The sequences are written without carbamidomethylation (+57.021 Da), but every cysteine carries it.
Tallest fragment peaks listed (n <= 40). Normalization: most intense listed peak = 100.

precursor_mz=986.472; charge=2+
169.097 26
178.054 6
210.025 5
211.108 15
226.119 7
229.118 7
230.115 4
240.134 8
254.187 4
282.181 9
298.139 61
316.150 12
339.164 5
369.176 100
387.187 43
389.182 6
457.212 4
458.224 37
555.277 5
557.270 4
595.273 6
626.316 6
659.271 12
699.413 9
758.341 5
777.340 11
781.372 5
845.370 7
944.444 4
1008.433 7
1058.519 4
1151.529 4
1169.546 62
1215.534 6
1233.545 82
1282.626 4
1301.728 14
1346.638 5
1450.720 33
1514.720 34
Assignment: [+42.0106]-SVSAAPAIPQYSVSDYM[+15.9949]K (prob. 0.99)
Calculated monoisotopic mass: 1970.9295 Da; Bond coverage: 12 of 17; Species: Saccharomyces cerevisiae; Order taken from the database: S1-V2, P9-Q10, S14-D15, Y16-K18
Labelled peaks: 169.097 int. AP, 211.108 b2-H2O, 226.119 int. PQ, 229.118 b2, 230.115 int. SAA, 240.134 int. AAP, 282.181 int. PAI, 298.139 b3-H2O, 316.150 b3, 369.176 b4-H2O, 387.187 b4, 389.182 int. PQY, 457.212 y3, 458.224 b5, 555.277 b6, 595.273 y5-CH4SO, 626.316 b7, 659.271 y5, 758.341 y6, 781.372 y7-CH4SO, 845.370 y7, 1008.433 y8, 1169.546 y10-CH4SO, 1215.534 y10-H2O, 1233.545 y10, 1282.626 y11-CH4SO, 1346.638 y11, 1450.720 y13-CH4SO, 1514.720 y13

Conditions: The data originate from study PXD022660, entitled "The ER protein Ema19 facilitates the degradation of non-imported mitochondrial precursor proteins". The study covers Chlamydomonas reinhardtii and Saccharomyces cerevisiae. Experimental condition: material: cell lysate; medium: full medium with 2% glucose; extract: GFP-Trap co-immunoprecipitation, on-bead tryptic digest. Digestion of the proteins employed trypsin. Instrument: Q Exactive HF. Processing: isotope clusters collapsed and converted to charge 1; other peaks left as measured.